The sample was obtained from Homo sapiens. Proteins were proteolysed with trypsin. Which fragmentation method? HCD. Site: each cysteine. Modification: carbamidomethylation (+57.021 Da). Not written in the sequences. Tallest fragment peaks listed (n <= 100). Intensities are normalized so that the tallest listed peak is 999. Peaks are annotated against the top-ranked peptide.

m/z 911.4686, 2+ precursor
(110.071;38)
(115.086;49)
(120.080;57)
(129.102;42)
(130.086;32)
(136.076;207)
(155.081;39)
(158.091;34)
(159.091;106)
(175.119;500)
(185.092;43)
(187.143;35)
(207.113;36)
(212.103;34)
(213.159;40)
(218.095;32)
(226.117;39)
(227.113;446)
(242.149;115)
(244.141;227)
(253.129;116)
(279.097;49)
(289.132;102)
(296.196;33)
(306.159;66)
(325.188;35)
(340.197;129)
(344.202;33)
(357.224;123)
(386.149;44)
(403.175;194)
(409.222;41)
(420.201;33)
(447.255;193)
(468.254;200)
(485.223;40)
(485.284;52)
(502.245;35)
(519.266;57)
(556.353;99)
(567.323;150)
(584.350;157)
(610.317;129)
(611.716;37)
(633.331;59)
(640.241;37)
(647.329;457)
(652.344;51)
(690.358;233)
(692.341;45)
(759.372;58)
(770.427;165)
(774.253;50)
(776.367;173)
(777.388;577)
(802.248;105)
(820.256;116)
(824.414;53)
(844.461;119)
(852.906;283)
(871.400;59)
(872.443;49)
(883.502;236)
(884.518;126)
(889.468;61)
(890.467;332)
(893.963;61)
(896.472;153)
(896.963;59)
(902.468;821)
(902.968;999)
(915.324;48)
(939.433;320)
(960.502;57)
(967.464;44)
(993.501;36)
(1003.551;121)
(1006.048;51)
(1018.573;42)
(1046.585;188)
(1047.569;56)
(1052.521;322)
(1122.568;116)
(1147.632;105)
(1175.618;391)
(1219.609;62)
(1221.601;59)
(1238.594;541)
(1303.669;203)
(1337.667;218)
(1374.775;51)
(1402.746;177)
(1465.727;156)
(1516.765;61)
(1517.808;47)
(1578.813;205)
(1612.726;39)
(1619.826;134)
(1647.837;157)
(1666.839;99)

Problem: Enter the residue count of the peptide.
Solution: The peptide has 14 residues.

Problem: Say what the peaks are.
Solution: 175.12 -> y1, 306.16 -> y2, 420.20 -> y3, 519.27 -> y4, 647.33 -> y5, 776.37 -> y6, 939.43 -> y7, 1052.52 -> y8, 1238.59 -> y9, 1337.67 -> y10, 1465.73 -> y11, 1578.81 -> y12, 244.14 -> b2, 357.22 -> b3, 485.28 -> b4, 584.35 -> b5, 770.43 -> b6, 883.50 -> b7, 1046.59 -> b8, 1175.62 -> b9, 1303.67 -> b10, 652.34 -> b10²⁺, 1402.75 -> b11, 1647.84 -> b13, 824.41 -> b13²⁺, 158.09 -> y1-NH3, 289.13 -> y2-NH3, 403.18 -> y3-NH3, 502.25 -> y4-NH3, 227.11 -> b2-NH3, 340.20 -> b3-NH3, 468.25 -> b4-NH3, 567.32 -> b5-NH3, 556.35 -> a5, 1147.63 -> a9, 1619.83 -> a13, 902.47 -> precursor-H2O²⁺, 902.97 -> precursor-NH3²⁺, 242.15 -> internal IQ, 136.08 -> imm(Y), 159.09 -> imm(W)

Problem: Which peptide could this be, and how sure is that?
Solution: SRIQVWLYEQVNMR (near certain, 99%)

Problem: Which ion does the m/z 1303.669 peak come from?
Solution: The ion b10 gives the peak at m/z 1303.669; it corresponds to the first 10 residues (SRIQVWLYEQ), charge 1+.

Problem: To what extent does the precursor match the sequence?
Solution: The calculated value is m/z 911.4751, and the resulting error is -7.1 ppm.

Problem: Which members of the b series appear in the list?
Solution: b2, b3, b4, b5, b6, b7, b8, b9, b10, b11 and b13.